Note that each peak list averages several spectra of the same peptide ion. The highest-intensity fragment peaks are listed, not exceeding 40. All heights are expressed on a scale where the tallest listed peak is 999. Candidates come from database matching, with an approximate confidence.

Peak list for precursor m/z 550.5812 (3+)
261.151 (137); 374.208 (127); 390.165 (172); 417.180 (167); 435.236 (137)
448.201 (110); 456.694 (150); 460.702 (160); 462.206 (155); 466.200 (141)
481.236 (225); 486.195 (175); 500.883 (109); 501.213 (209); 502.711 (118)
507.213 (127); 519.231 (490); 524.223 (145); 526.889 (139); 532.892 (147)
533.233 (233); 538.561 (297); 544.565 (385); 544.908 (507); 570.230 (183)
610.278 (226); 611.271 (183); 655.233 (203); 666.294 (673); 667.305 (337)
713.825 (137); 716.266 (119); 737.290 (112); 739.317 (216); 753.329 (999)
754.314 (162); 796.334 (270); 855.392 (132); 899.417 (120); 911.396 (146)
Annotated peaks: 261.15 = y2, 519.23 = y4, 666.29 = y5, 753.33 = y6, 911.40 = y8, 481.24 = b4, 610.28 = b5, 739.32 = b6, 796.33 = b7, 501.21 = y4-H2O, 544.57 = prec-H2O^3, 544.91 = prec-NH3^3, 611.27 = b5+i, 667.31 = y5+i
Matches:
#1 LHTEEEGTSFEENK (prob. 0.99)
Modified residues: none; Molecular formula: C69H104N18O29; Theoretical neutral mass: 1648.7217 Da; Intensity explained: 56%; Source protein: DNA-directed RNA polymerase subunit alpha (rpoA, P09562)

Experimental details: This sample is of Zea mays origin. Fragment ions were generated by CID.